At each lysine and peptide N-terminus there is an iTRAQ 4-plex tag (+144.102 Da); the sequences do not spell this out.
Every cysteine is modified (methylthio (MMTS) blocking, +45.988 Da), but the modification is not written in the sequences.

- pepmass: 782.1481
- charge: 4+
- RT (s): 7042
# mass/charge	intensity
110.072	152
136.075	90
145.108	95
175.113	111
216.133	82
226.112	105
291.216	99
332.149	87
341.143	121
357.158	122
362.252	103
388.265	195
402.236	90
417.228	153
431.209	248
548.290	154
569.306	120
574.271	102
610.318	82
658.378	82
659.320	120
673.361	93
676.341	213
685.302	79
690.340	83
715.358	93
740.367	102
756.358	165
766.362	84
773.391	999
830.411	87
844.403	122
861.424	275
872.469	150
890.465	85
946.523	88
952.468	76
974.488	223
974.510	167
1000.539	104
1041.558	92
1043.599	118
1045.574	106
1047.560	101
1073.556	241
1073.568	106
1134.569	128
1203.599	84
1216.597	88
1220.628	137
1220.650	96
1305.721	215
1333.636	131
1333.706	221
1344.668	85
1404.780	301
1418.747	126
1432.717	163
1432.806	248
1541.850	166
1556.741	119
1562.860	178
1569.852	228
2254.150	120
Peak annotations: y4 at 548.29, y5 +Q at 676.34, y6 +P at 773.39, y7 +V at 872.47, y8 +Q at 1000.54, y10 +SE at 1216.60, y11 +Q at 1344.67, y13 +PD at 1556.74, b3 +MRH at 569.31, b5 +YE at 861.42, b5(2+) at 431.21, b6 +I at 974.51, b7 +V at 1073.57, b8 +F at 1220.63, b9 +L at 1333.71, b10 +V at 1432.81, b11 +H at 1569.85, b17 at 2254.15, y5-NH3 at 659.32, y6-NH3 at 756.36, b4-NH3 at 715.36, b5-NH3 at 844.40, b8-NH3 at 1203.60, a7 at 1045.57, a9 at 1305.72, a11 at 1541.85, internal PQM at 357.16, imm. H at 110.07, imm. Y at 136.08, intact tag at 145.11
Sequences that fit: {"MRHYEIVFLVHPDQSEQVPQMIER": 0.99}
PTMs: only the fixed ones | Calculated monoisotopic mass: 3124.5708 Da | Bonds covered: 15 of 23 | From protein: Small ribosomal subunit protein bS6 (rpsF, B5EPA0) | Protein positions: 1-24 | Protein's organism: Acidithiobacillus ferrooxidans | Precursor neutral mass: 3124.563 Da | Order not shown by the fragments: M1-H3, Y4-E5, P12-D13, S15-E16, M21-R24

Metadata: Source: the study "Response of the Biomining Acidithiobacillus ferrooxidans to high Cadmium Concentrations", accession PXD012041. Material from Acidithiobacillus ferrooxidans ATCC 53993 was analysed. The study asks how the biomining acidophile Acidithiobacillus ferrooxidans ATCC 53993 copes with high cadmium concentrations. Cells grown without cadmium, cells adapted to 100 mM CdSO4 and cells given a 60 min shock in 75 mM CdSO4 were compared by iTRAQ 4-plex quantitative proteomics. The three labelled samples were pooled into one mix, which was injected three times as technical replicates. The sample: strain: ATCC 53993; material: cells; itraq mix: control (114), adapted to 100 mM CdSO4 (115), 60 min shock in 75 mM CdSO4 (116). Proteins were subjected to digestion with trypsin. MS instrument: TripleTOF 5600.